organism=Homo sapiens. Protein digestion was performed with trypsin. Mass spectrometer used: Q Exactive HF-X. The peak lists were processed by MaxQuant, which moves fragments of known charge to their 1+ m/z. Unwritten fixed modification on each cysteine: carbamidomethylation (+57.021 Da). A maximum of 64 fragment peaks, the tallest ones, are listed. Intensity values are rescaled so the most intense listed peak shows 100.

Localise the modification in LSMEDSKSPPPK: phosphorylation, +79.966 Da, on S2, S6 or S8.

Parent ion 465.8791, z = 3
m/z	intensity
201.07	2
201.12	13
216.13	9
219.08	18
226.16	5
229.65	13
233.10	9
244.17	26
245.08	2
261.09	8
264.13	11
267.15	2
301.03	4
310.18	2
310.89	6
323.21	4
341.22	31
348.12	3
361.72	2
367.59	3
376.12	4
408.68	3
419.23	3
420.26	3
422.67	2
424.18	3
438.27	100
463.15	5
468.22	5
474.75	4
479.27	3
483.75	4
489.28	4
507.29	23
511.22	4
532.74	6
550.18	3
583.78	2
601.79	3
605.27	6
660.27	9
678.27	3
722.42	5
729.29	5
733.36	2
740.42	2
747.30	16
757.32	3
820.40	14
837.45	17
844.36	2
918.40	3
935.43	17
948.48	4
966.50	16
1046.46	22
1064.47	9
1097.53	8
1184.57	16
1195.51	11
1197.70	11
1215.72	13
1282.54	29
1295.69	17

The site is S8: LSMEDSKS(+79.97)PPPK. Localization to S8 is in line with y(5) at 605.27 and y(6) at 733.36; localization to S6 is not. A fit to b(2) at 201.12, y(7) at 820.40 and y(8) at 935.43 is obtained with S8 and not with S2.

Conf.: high, 99%
Assignments: {"y(2)": 244.17, "y(3)": 341.22, "y(4)": 438.27, "y(5)": 605.27, "y(6)": 733.36, "y(7)": 820.40, "y(8)": 935.43, "y(8)++": 468.22, "y(9)": 1064.47, "y(9)++": 532.74, "y(10)": 1195.51, "y(11)": 1282.54, "b(2)": 201.12, "y(2)-H2O": 226.16, "y(3)-H2O": 323.21, "y(4)-H2O": 420.26, "y(5)-H3PO4": 507.29, "y(7)-H3PO4": 722.42, "y(7)-H3PO4++": 361.72, "y(8)-H3PO4": 837.45, "y(8)-NH3": 918.40, "y(8)-H3PO4++": 419.23, "y(9)-H3PO4": 966.50, "y(9)-H2O": 1046.46, "y(9)-H3PO4++": 483.75, "y(10)-H3PO4": 1097.53, "y(11)-H3PO4": 1184.57, "internal SM-H2O": 201.07, "internal SK": 216.13, "internal SM": 219.08, "internal ME-CO": 233.10, "internal ED": 245.08, "internal ME": 261.09, "internal SME": 348.12, "internal MED": 376.12, "internal SMED": 463.15}